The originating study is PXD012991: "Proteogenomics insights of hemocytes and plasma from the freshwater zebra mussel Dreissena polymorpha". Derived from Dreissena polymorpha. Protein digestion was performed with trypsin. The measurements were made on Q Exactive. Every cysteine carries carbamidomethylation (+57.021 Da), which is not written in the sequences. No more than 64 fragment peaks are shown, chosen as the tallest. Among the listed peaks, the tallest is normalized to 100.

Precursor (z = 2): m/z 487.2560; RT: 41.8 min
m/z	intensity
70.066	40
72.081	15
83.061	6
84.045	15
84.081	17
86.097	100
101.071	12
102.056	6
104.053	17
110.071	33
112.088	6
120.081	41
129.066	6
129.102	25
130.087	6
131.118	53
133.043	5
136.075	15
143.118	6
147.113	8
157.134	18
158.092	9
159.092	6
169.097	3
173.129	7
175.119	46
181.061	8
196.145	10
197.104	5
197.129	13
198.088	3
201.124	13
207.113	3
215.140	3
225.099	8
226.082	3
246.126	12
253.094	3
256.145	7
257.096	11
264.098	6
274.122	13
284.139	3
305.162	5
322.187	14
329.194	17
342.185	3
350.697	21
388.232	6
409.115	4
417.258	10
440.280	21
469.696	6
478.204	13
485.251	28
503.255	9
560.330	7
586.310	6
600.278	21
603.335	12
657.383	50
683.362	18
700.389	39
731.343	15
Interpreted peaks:
175.12: y1 +R
417.26: y3 +AK[Carbamyl]
603.34: y4 +W
700.39: y5 +P
350.70: y5++
274.12: b2 +LC
158.09: y1-NH3
329.19: y2-NH3
586.31: y4-NH3
683.36: y5-NH3
342.19: y5-NH3++
246.13: a2
70.07: P immonium
86.10: L/I immonium
112.09: R-NH3 immonium
133.04: C(cam) immonium
159.09: W immonium
Proposed peptide: LCPWAK[Carbamyl]R (90%)
Modifications: carbamylation on K6 | Theoretical neutral mass: 972.4964 Da | Share of listed intensity explained: 37% | Measured neutral mass: 972.497 Da | Order not shown by the fragments: L1-C2, A5-K6